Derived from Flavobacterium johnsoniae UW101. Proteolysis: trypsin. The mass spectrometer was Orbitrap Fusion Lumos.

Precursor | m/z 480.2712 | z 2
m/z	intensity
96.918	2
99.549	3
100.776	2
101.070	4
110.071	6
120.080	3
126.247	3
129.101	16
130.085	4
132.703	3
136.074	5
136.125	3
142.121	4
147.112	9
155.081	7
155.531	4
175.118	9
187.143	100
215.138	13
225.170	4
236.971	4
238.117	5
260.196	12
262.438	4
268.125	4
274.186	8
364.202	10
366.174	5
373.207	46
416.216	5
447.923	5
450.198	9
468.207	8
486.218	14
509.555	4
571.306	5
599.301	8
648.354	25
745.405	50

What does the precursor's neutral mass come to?
Mass (neutral) 958.528 Da, computed as (m/z − 1.00728) × 2.

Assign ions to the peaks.
y(1) 147.11, y(2) 260.20, y(6) 648.35, y(7) 745.41, y(7)(2+) 373.21, b(2) 215.14, b(6) 571.31, y(1)-18 129.10, y(1)-17 130.09, y(7)-18(2+) 364.20, a(2) 187.14, PG internal 155.08, PGTTE internal 486.22, PGTTEI internal 599.30

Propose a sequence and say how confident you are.
TIPGTTEIK
Chance of being right: 98%
Could also be: n/a